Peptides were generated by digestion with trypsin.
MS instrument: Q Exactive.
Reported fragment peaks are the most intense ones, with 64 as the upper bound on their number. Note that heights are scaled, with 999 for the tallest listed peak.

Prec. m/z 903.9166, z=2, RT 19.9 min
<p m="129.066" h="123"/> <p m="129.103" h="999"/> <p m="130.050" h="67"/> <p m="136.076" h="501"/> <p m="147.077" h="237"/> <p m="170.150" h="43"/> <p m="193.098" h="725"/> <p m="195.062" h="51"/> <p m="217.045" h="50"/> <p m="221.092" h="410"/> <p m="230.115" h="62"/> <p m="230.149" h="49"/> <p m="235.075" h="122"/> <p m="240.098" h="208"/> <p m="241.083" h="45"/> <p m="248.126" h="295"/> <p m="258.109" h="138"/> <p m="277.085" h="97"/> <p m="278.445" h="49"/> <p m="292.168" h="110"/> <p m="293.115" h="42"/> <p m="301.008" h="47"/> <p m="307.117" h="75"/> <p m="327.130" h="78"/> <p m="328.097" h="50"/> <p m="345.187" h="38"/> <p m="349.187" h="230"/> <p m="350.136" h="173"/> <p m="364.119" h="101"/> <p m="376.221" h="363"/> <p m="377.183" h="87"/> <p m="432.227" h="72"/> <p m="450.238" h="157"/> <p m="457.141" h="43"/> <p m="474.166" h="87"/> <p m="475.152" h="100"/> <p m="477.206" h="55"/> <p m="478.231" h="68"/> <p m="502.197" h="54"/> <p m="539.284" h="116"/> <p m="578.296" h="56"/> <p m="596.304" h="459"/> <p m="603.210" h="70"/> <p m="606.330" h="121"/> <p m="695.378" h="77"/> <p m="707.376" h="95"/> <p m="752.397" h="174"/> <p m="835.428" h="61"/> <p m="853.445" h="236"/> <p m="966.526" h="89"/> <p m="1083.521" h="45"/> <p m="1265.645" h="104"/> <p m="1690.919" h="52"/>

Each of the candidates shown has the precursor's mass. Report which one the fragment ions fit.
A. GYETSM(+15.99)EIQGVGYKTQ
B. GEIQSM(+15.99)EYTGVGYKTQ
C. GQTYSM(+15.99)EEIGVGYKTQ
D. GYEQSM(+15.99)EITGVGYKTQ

Final answer: D, GYEQSM(+15.99)EITGVGYKTQ.

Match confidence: very strong
Assignments: 147.077 [y1]; 248.126 [y2]; 376.221 [y3]; 539.284 [y4]; 596.304 [y5]; 695.378 [y6]; 752.397 [y7]; 853.445 [y8]; 966.526 [y9]; 221.092 [b2]; 350.136 [b3]; 129.066 [y1-18]; 130.050 [y1-17]; 230.115 [y2-18]; 578.296 [y5-18]; 835.428 [y8-18]; 1265.645 [y12-64]; 193.098 [a2]; 230.149 [internal-KT]; 235.075 [internal-SM(+15.99)]; 240.098 [internal-EQ-18]; 258.109 [internal-EQ]; 277.085 [internal-M(+15.99)E]; 292.168 [internal-YK]; 293.115 [internal-YE]; 349.187 [internal-GYK]; 364.119 [internal-SM(+15.99)E]; 377.183 [internal-GVGY]; 450.238 [internal-GYKT]; 477.206 [internal-SM(+15.99)EI]; 136.076 [immonium Y]